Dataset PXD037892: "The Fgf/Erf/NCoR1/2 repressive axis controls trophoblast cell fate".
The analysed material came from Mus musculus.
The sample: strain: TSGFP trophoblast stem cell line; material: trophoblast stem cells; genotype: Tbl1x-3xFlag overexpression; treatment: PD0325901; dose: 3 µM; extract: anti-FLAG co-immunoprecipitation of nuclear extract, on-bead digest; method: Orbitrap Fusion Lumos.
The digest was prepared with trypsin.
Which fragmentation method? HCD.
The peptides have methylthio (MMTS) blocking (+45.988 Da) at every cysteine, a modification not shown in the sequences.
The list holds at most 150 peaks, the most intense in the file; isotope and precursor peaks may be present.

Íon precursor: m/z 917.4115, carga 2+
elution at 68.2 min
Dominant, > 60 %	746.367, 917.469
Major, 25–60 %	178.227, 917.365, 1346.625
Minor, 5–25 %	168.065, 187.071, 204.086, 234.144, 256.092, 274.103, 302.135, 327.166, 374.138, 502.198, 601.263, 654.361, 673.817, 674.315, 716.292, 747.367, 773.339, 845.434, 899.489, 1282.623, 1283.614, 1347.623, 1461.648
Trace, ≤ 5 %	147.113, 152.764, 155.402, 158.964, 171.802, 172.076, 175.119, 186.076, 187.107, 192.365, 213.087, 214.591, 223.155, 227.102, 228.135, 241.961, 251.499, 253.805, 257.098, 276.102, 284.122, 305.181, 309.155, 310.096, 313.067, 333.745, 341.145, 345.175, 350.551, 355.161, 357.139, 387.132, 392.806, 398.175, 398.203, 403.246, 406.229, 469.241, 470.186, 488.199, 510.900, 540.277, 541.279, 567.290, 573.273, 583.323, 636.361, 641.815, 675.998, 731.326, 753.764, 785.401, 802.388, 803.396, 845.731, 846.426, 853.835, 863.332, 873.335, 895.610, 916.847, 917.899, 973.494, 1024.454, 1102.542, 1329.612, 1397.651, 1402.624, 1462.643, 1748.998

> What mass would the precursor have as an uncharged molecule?
Multiplying (m/z − 1.00728) by 2 gives a neutral mass of 1832.808 Da.

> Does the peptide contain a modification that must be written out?
Yes, it carries oxidation on M8.

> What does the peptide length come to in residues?
17 residues long.

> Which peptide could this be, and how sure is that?
ADSVDPEM(ox)QVPENTASK
Certainty: very high, 99%

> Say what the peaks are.
y1 147.113 | b2 187.071 | internal SV 187.107 | internal DP 213.087 | internal PE 227.102 | internal QV 228.135 | y2 234.144 | b3-H2O 256.092 | b3-H2O isotope 257.098 | b3 274.103 | internal M(ox)Q 276.102 | internal DSV-H2O 284.122 | internal DSV 302.135 | y3 305.181 | internal PEN 341.145 | b4-H2O 355.161 | internal PEM(ox) 374.138 | y4 406.229 | b5-H2O 470.186 | b5 488.199 | internal PEM(ox)Q 502.198 | internal PEM(ox)QV 601.263 | y12-CH4SO++ 641.815 | y12++ 673.817 | y12++ isotope 674.315 | y13++ 731.326 | y7 746.367 | y7 isotope 747.367 | y8 845.434 | y9 973.494 | b10-CH4SO 1024.454 | y12-CH4SO 1282.623 | y12 1346.625 | y12 isotope 1347.623 | y13-CH4SO 1397.651 | y13 1461.648 | y13 isotope 1462.643

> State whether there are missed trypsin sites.
None were missed.

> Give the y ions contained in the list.
y1, y2, y3, y4, y7, y8, y9, y12 and y13.

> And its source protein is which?
Nuclear receptor corepressor 1 (Ncor1, Q60974), residues 834 to 850.